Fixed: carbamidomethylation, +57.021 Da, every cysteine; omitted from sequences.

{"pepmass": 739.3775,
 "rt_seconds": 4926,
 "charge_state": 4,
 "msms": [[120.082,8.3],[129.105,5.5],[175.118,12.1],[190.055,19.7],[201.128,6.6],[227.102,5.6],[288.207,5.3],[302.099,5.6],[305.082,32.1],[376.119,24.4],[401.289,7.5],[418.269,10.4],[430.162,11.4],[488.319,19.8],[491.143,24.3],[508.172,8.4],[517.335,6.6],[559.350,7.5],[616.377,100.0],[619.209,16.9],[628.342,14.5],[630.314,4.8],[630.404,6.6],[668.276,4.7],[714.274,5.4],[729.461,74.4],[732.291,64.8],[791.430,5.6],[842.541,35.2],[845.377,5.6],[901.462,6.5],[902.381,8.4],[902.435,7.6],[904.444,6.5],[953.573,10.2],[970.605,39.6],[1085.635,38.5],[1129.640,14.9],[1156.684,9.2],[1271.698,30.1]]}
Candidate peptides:
1. QTAPIHAEAPEFTDMSVEQEILVTGIK	60%
Measured neutral mass: 2953.481 Da
Identified fragments: 120.082 imm(F), 418.269 y4, 517.335 y5, 901.462 b9-H2O, 902.435 b9-NH3, 1129.640 y10

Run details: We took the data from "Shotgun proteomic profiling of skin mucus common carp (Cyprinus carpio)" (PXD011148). The material is from Cyprinus carpio. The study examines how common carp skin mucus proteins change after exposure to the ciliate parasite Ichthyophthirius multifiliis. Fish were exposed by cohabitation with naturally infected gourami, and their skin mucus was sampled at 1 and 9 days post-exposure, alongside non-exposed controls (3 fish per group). Recorded for this sample: material: skin mucus; treatment: Ichthyophthirius multifiliis exposure by cohabitation; time: 1 day post-exposure; group: exposed 1 day. The protease used was trypsin. These spectra were measured on TripleTOF 5600.